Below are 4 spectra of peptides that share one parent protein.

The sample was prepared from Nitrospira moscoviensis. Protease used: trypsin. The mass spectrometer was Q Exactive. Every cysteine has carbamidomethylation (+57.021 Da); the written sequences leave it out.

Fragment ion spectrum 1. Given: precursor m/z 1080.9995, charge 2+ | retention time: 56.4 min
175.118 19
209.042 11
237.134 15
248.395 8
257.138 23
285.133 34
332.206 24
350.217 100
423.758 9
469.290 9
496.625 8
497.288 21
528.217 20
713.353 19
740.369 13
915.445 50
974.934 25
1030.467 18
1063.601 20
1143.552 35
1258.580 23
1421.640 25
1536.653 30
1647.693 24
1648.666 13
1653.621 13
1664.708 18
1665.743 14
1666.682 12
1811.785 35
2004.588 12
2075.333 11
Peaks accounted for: y1 +R at 175.118; y5 at 713.353; y7 +TT at 915.445; y8 +D at 1030.467; y9 +L at 1143.552; y10 +D at 1258.580; y11 +Y at 1421.640; y12 +D at 1536.653; y13 +Q at 1664.708; y14 +F at 1811.785; y15++ +H at 974.934; b3 +LVH at 350.217; b4 +F at 497.288; b6 +QD at 740.369; y13-NH3 at 1647.693; b3-H2O at 332.206; a4 at 469.290; VH internal at 237.134; HF-CO internal at 257.138; HF internal at 285.133; HFQD internal at 528.217
Match: LVHFQDYDLDTTHQICR (prob. 0.99)

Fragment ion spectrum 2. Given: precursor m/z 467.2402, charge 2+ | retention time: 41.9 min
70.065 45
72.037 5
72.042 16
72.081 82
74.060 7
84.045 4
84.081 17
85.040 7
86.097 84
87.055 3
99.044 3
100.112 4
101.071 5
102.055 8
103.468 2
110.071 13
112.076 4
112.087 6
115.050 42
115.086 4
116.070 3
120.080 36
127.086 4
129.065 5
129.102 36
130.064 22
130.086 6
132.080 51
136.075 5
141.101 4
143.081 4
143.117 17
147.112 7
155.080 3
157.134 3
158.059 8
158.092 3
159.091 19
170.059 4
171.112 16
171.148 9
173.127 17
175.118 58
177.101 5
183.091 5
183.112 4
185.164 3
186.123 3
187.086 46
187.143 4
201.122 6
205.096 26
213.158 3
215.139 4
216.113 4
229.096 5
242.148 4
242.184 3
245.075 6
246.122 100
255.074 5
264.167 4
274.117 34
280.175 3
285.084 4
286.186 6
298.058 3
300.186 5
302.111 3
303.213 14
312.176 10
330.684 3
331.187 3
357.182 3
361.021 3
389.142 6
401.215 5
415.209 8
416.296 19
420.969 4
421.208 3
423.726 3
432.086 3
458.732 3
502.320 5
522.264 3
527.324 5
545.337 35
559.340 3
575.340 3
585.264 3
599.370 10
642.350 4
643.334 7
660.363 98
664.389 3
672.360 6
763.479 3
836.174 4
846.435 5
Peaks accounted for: y1 +R at 175.118; y2 +K at 303.213; y3 +I at 416.296; y4 +E at 545.337; y5 +D at 660.363; y5++ at 330.684; y6 +W at 846.435; y6++ at 423.726; b2 +SW at 274.117; b3 +D at 389.142; y1-NH3 at 158.092; y2-NH3 at 286.186; y4-H2O at 527.324; y4-H2O++ at 264.167; y5-H2O at 642.350; y5-NH3 at 643.334; y6-NH3++ at 415.209; a2 at 246.122; parent-NH3++ at 458.732; IK internal at 242.184; DE internal at 245.075; WD internal at 302.111; imm E-H2O at 84.045; imm K-NH3 at 84.081; imm L/I at 86.097; imm E at 102.055; imm R-NH3 at 112.087; imm W at 159.091
Match: SWDEIKR (prob. 0.99)

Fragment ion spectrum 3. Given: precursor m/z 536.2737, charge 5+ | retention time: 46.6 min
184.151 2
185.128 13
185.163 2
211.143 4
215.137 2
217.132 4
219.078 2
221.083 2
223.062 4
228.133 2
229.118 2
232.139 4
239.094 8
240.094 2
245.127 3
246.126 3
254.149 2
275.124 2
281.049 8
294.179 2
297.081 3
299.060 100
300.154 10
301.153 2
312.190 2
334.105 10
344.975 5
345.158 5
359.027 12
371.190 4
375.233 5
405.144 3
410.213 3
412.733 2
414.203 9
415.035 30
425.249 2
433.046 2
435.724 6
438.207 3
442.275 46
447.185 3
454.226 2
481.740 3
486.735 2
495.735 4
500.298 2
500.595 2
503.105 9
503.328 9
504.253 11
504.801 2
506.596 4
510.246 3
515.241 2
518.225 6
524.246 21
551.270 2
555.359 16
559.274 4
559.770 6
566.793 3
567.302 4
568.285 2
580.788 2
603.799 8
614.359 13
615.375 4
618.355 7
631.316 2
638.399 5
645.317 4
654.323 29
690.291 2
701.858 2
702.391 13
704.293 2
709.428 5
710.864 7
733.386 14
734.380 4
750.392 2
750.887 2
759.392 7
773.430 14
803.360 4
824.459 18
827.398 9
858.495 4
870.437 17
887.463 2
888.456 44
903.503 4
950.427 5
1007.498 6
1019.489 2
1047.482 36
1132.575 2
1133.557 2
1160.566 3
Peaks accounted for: y3 +TVR at 375.233; y4 +K at 503.328; y5 +D at 618.355; y6 +D at 733.386; y7 +H at 870.437; y7++ at 435.724; y8 +H at 1007.498; y8++ at 504.253; y9++ +Q at 568.285; y10++ +A at 603.799; y11++ +T at 654.323; y12++ +I at 710.864; y13++ +P at 759.392; y13+++ at 506.596; b2 +PF at 245.127; b4 +VR at 500.298; b7 +PDD at 827.398; b7++ at 414.203; b8++ +Y at 495.735; b9 +G at 1047.482; b9++ at 524.246; b10 +I at 1160.566; b10++ at 580.788; y9-H2O++ at 559.274; y9-NH3++ at 559.770; y11-H2O++ at 645.317; y12-H2O++ at 701.858; y13-H2O++ at 750.392; b8-H2O++ at 486.735; b9-H2O++ at 515.241; a2 at 217.132; a9 at 1019.489; a10 at 1132.575; PIT-H2O internal at 294.179; PIT internal at 312.190; TAQH internal at 438.207; y13-H2O++ isotope at 750.887
Match: PFVRPDDYGIPITAQHHDDKTVR (prob. 0.99)

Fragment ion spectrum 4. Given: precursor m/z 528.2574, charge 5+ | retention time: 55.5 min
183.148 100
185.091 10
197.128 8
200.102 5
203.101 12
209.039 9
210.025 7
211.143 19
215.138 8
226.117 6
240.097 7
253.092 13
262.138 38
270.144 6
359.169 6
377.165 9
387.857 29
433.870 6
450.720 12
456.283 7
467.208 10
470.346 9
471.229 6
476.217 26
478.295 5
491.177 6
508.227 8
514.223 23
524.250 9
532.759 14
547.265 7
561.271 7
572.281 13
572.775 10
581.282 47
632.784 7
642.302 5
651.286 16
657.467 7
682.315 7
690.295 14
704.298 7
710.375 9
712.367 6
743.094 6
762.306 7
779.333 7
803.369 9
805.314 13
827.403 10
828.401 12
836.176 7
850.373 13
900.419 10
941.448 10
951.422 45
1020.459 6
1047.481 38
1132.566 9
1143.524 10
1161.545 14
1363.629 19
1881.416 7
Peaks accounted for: y2 +DK at 262.138; y3 +D at 377.165; y4 +H at 514.223; y5 +H at 651.286; y6 +Q at 779.333; y7 +A at 850.373; y8 +T at 951.422; y8++ at 476.217; y9++ +I at 532.759; y10 +P at 1161.545; y10++ at 581.282; y10+++ at 387.857; b2 +TT at 203.101; b5 +NPF at 561.271; b10 at 1143.524; b10++ at 572.281; b12 +YG at 1363.629; b12++ at 682.315; y6-NH3 at 762.306; y8-H2O++ at 467.208; y9-NH3 at 1047.481; y9-NH3++ at 524.250; y10-NH3++ at 572.775; b2-H2O at 185.091; IP-CO internal at 183.148; IT-H2O internal at 197.128; AQ internal at 200.102; IP internal at 211.143; IT internal at 215.138; HD internal at 253.092; NPF internal at 359.169; PDDY internal at 491.177
Match: TTNPFVRPDDYGIPITAQHHDDK (prob. 0.99)

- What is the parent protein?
  Putative Nitrite oxidoreductase, alpha subunit (NITMOv2_4538, A0A0K2GJY5).

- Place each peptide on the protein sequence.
  LVHFQDYDLDTTHQICR (487-503), TTNPFVRPDDYGIPITAQHHDDK (859-881), PFVRPDDYGIPITAQHHDDKTVR (862-884), SWDEIKR (889-895).

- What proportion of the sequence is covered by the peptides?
  In residues: 50 of 1145, or 4%.